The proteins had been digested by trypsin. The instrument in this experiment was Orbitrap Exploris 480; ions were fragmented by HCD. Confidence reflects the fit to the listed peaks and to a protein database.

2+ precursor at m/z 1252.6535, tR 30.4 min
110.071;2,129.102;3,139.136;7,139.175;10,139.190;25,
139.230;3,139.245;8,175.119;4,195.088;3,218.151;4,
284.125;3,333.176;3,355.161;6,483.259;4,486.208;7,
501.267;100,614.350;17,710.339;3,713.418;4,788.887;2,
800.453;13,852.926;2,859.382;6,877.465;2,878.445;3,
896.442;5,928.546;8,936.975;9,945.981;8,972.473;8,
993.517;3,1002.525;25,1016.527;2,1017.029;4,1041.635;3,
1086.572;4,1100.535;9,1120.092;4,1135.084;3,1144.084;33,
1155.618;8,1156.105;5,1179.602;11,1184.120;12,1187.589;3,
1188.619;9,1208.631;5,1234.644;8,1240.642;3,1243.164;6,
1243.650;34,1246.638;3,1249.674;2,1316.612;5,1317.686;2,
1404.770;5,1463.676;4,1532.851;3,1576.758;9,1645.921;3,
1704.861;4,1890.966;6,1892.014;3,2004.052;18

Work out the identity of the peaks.
218.151 → y2
333.176 → y3
501.267 → y5
614.350 → y6
713.418 → y7
800.453 → y8
928.546 → y9
1041.635 → y10
1404.770 → y13
1532.851 → y14
1645.921 → y15
1120.092 → y20++
1155.618 → y21++
1184.120 → y22++
195.088 → b2
486.208 → b5
859.382 → b8
972.473 → b9
1100.535 → b10
1316.612 → b12
1463.676 → b13
1576.758 → b14
788.887 → b14++
1704.861 → b15
852.926 → b15++
896.442 → b16++
1890.966 → b17
945.981 → b17++
2004.052 → b18
1002.525 → b18++
1086.572 → b20++
1144.084 → b21++
1179.602 → b22++
129.102 → y1-H2O
483.259 → y5-H2O
710.339 → b7-H2O
936.975 → b17-H2O++
993.517 → b18-H2O++
1135.084 → b21-H2O++
1243.650 → parent-H2O++
284.125 → internal PAD
355.161 → internal PADA
110.071 → Imm-H

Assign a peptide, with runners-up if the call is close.
HGAGYKNMLQSEFIKSVIPADAK
Match probability: 0.99
Alternative assignments: none